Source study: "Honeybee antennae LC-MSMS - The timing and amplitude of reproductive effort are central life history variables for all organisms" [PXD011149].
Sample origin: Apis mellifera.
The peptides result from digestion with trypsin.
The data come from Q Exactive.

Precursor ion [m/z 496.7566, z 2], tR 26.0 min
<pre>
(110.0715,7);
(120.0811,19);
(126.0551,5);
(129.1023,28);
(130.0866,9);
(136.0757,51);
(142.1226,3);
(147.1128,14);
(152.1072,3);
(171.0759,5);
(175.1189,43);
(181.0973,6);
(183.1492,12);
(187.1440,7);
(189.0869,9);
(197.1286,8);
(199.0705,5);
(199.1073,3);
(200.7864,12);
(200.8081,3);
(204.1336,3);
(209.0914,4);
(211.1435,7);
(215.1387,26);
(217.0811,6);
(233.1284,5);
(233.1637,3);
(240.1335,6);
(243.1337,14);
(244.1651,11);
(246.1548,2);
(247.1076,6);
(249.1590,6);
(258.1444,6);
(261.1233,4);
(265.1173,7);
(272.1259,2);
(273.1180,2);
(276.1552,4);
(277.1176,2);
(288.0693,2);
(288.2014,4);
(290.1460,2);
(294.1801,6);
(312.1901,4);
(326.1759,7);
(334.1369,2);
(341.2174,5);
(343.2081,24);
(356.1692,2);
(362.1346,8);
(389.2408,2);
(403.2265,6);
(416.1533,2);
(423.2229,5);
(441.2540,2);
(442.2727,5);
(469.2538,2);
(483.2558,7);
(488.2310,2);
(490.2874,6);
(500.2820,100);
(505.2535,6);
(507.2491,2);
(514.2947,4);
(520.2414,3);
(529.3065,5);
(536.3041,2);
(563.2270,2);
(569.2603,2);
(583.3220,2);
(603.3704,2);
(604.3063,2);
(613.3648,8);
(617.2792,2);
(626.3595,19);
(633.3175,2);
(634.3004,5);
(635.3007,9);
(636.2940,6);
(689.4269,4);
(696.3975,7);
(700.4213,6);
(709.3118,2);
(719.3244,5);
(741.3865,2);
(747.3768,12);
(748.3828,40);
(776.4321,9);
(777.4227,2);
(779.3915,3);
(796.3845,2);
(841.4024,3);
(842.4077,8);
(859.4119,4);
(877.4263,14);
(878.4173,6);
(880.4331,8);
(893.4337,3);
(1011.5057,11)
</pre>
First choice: ESYIPLDR
Reliability: 99%
Other possibilities: -
Molecular formula: C44H69N11O15 | Calculated monoisotopic mass: 991.4975 Da | Cleavages seen: 6 of 7 | Source protein: Acyl-CoA:lysophosphatidylglycerol acyltransferase 1 isoform X1 (552688, A0A7M7SQN0) | Species: Apis mellifera | Neutral mass: 991.499 Da | Order taken from the database: E1-S2
What each peak is: {"y1": 175.1189, "y2": 290.1460, "y3": 403.2265, "y4": 500.2820, "y5": 613.3648, "y6": 776.4321, "b2": 217.0811, "y2-NH3": 273.1180, "y4-NH3": 483.2558, "y7-H2O++": 423.2229, "b2-H2O": 199.0705, "b3-H2O": 362.1346, "a2": 189.0869, "imm(Y)": 136.0757}